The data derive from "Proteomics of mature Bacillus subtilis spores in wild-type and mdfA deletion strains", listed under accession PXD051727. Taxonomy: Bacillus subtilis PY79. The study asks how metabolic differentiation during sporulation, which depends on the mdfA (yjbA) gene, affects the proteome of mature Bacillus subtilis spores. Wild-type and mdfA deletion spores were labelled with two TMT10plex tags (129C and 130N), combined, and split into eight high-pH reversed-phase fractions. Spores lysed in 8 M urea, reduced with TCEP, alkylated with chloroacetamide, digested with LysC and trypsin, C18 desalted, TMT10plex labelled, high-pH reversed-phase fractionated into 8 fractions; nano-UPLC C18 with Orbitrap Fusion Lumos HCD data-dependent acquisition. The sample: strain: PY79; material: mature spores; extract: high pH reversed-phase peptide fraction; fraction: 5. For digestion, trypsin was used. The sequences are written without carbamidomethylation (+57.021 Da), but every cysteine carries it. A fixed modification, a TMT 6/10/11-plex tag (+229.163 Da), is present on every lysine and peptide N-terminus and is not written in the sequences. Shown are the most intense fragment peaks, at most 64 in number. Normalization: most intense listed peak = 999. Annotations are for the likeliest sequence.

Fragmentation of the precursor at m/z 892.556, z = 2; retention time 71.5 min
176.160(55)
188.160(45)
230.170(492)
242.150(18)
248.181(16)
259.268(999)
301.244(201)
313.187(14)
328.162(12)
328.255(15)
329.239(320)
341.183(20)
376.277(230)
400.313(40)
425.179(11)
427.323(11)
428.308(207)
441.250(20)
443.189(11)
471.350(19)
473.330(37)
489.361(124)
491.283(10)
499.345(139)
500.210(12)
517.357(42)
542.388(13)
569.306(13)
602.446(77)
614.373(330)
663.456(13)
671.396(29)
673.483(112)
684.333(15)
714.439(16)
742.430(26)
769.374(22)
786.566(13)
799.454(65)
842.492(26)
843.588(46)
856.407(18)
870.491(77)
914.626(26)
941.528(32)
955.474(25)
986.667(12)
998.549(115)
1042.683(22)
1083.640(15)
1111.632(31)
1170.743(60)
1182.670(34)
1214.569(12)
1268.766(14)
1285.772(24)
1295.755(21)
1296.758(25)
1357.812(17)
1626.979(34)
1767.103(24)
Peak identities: 376.277 y(1); 489.361 y(2); 602.446 y(3); 673.483 y(4); 786.566 y(5); 843.588 y(6); 914.626 y(7); 1042.683 y(9); 1170.743 y(11); 1285.772 y(12); 329.239 b(1); 428.308 b(2); 499.345 b(3); 614.373 b(4); 671.396 b(5); 742.430 b(6); 799.454 b(7); 870.491 b(8); 941.528 b(9); 998.549 b(10); 1111.632 b(11); 1182.670 b(12); 1295.755 b(13); 301.244 a(1); 400.313 a(2); 471.350 a(3); 714.439 a(6); 842.492 a(8); 1083.640 a(11); 242.150 internal AGI; 313.187 internal AAGI; 230.170 tag ion; 1296.758 b(13) M+1
Ranked matches: {"VVAN(deam)GAGAAGIAIIK": "secure"}
PTMs: deamidation on N4 | Molecular formula: C75[13C]8H144N18[15N]2O22 | Monoisotopic mass: 1783.0973 Da | Explained intensity: 66% | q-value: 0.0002 | Protein: Bifunctional malic/malolactic enzyme (ytsJ, O34962) | Location: 187-201 | Taxon: Bacillus subtilis | Measured neutral mass: 1783.097 Da | Residues whose order the peaks leave open: none